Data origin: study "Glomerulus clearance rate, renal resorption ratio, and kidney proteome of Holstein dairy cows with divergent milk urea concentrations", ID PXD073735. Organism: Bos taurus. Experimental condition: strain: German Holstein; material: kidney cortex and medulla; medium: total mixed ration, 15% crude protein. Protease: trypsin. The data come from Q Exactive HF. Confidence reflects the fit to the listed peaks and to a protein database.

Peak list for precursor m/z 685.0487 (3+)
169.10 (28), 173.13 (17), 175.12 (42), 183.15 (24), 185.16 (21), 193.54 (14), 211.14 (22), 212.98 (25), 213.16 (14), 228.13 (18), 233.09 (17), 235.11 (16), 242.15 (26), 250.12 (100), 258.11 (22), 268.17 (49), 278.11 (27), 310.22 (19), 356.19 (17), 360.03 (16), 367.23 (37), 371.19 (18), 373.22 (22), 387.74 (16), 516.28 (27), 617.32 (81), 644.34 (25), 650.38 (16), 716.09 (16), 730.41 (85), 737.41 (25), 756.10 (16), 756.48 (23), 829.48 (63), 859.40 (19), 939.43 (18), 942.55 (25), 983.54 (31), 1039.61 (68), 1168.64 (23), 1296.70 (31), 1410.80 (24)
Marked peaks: int(PA) 169.10 | y1 175.12 | int(PL-CO) 183.15 | int(VI-CO) 185.16 | int(PL) 211.14 | int(VI) 213.16 | int(IQ) 242.15 | a2 250.12 | int(QE) 258.11 | int(PAV) 268.17 | b2 278.11 | y3-NH3 356.19 | int(PAVV) 367.23 | int(IQE) 371.19 | y3 373.22 | y4 516.28 | y5 617.32 | b6 644.34 | y6 730.41 | y7 829.48 | y8 942.55 | y9 1039.61 | y10 1168.64 | y11 1296.70
Assignment: NYPAVVIQEPLVLTE(me)PTR [fairly high]
Modified residues: methylation on E15 | Formula: C94H153N23O28 | Monoisotopic mass: 2052.1255 Da | Error: -0.6 ppm | Share of listed intensity explained: 72% | Stretches of unproven order: N1-Y2, P3-V6, P16-T17